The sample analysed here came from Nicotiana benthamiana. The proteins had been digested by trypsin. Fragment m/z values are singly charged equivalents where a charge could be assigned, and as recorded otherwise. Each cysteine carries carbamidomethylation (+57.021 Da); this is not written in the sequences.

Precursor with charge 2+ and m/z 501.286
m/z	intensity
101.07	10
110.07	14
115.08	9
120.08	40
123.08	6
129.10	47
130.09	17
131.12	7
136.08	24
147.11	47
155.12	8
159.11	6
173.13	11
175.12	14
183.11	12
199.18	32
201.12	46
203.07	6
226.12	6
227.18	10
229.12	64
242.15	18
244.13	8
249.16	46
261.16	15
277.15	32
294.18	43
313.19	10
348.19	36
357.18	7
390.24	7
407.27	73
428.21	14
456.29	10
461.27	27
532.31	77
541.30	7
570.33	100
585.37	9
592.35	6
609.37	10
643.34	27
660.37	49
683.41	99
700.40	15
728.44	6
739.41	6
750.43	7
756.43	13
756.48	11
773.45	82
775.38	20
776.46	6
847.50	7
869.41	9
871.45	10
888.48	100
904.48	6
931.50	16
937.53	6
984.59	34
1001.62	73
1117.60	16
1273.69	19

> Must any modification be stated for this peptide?
The answer is no.

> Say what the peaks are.
y1 +K 147.11
y2 +N 261.16
y3 +S 348.19
y4 +L 461.27
y5 +A 532.31
y6 +Q 660.37
y7 +L 773.45
y8 +D 888.48
b2 +ID 229.12
b5 +LQA 541.30
y1-H2O 129.10
y1-NH3 130.09
y2-NH3 244.13
y6-NH3 643.34
y8-NH3 871.45
a2 201.12
int(LQA) 313.19
int(DLQ) 357.18
int(DLQA) 428.21
immonium Q 101.07

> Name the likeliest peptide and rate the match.
IDLQALSNK (confidence 99%)

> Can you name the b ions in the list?
b2 and b5.

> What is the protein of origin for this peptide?
Transcription elongation factor SPT5 (LOC104237435, A0A1U7XCU5, Nicotiana sylvestris), residues 308 to 316 (not unique: other genes encoding it, 1).

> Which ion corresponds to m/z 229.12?
The annotation at m/z 229.12 is b2, which stands for the first 2 residues (ID), charge 1+.

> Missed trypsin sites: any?
None present.